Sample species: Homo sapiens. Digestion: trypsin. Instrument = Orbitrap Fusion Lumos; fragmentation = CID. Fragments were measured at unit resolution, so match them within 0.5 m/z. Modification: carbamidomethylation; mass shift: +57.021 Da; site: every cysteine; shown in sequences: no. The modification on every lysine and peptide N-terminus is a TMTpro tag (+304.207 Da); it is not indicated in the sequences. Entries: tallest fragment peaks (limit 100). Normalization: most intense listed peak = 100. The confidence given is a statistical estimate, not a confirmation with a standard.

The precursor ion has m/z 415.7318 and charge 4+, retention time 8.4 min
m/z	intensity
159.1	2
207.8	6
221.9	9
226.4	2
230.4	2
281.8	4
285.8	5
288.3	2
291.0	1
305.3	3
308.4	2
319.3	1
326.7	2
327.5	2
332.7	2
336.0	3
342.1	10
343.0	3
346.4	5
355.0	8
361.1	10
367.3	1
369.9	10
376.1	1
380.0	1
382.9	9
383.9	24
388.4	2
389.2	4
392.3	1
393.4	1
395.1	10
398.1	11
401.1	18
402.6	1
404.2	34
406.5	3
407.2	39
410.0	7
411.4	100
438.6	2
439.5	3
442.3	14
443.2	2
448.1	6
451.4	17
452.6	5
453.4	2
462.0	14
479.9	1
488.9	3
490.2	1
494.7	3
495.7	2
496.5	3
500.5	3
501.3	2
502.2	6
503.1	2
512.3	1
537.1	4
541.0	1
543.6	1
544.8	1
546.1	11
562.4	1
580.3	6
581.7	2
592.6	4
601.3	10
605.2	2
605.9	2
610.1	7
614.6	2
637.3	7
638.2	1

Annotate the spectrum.
y1 = 451.4, y2 = 580.3, y3 = 637.3, y4++ = 369.9, y6++ = 488.9, y7++ = 546.1, y8+++ = 407.2, b1 = 442.3, b1++ = 221.9, b5++ = 462.0, b6+++ = 342.1, b8+++ = 404.2, p-H2O++++ = 411.4, b1 13C = 443.2, y1 13C = 452.6, y3 13C = 638.2

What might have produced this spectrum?
HQNTHTGEK
Match probability: 0.99
Next best: none found

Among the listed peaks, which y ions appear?
y1, y2, y3, y4, y6, y7 and y8.

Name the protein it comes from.
Zinc finger protein 337 (ZNF337, Q9Y3M9), residues 226 to 234; the same sequence is also encoded elsewhere (other genes: 2).